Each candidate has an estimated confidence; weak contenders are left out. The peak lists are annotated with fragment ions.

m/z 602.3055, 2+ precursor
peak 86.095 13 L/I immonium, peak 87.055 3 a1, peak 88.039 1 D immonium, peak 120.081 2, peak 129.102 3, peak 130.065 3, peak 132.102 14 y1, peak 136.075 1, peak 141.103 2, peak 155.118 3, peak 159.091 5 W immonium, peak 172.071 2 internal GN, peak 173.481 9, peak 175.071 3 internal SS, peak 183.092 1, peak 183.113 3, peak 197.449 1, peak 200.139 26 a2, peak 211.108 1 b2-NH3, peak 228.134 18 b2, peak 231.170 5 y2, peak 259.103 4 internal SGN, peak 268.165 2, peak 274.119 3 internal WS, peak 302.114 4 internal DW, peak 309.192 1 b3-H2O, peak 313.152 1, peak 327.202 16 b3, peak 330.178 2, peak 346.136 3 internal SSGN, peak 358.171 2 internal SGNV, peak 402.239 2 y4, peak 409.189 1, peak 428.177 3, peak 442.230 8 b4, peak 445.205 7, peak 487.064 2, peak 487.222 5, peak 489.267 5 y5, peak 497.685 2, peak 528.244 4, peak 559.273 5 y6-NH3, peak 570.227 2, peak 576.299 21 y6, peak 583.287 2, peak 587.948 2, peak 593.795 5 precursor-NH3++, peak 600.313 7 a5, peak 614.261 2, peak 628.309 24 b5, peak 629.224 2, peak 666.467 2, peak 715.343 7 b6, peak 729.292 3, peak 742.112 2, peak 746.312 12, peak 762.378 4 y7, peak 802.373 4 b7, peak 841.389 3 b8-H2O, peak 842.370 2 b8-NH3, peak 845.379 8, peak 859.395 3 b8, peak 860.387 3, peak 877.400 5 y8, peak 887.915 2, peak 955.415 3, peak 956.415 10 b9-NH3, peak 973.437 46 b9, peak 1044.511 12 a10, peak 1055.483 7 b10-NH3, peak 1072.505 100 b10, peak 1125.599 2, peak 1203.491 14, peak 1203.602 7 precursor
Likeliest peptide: NLVDWSSGNVL
How sure: 99%
PTMs: none
Elemental formula: C53H82N14O18
Calculated mass: 1202.5932 Da
Mass error: +2.7 ppm
Cleavages seen: 9 of 10
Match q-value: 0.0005
Protein match: Cell division cycle protein 20 homolog (CDC20, Q12834)
Residues: 188-198
Precursor neutral mass: 1202.596 Da
Stretches of unproven order: N1-L2

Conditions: The sample was obtained from Homo sapiens. Sample conditions: run type: fraction series; strain: SK-N-MC expressing HLA-A*02:01; material: cells; health: Ewing sarcoma; treatment: untreated; extract: HLA class I peptides (bb7.2 immunoprecipitation); fraction: 9. The experiment did not involve protease digestion of the sample. The instrument used was Orbitrap Fusion.